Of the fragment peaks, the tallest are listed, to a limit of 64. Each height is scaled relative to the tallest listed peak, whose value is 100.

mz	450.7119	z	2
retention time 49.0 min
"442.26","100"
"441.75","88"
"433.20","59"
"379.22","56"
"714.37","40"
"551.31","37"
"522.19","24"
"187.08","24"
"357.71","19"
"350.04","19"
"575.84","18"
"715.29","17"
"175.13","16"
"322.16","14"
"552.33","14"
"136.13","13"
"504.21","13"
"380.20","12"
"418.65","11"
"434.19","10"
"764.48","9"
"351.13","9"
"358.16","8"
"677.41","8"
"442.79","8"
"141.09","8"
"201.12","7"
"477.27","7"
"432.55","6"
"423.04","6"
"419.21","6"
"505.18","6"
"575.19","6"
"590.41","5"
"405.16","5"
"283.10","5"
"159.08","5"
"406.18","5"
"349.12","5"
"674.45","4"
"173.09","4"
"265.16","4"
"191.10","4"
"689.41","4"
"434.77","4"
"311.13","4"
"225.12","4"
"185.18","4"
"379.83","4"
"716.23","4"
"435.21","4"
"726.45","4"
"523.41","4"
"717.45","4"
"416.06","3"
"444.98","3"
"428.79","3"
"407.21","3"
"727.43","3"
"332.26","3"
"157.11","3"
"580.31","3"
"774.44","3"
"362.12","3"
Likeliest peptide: ADYTAGFR (98%)
Error: -5.0 ppm
Matched intensity: 57%
Cleavages seen: 4 of 7
Species: Prymnesium parvum
Neutral mass: 899.409 Da
Residues the ladder does not order: A1-D2, T4-A5, G6-F7
Explained peaks:
ion	m/z
y1	175.13
y3	379.22
y5	551.31
y6	714.37
y6++	357.71
b2	187.08
b3	350.04
b5	522.19
b7	726.45
y1-H2O	157.11
b5-H2O	504.21
a2	159.08
y2 or a3	322.16
b4-H2O or y4-NH3	433.20
parent-H2O++	441.75
imm. Y	136.13
b5-H2O M+1	505.18
y5 M+1	552.33
y6 M+1	715.29

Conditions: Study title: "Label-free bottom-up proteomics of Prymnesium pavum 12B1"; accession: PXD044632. Species sampled: Prymnesium parvum. The sample: strain: 12B1; material: lyophilized cell pellet; extract: tryptic peptides (urea/SDS lysate). The protein sample was treated with trypsin for digestion. The mass spectrometer used was Orbitrap Fusion, with CID as the fragmentation method. Fragment masses are of low resolution, good to about 0.5 m/z.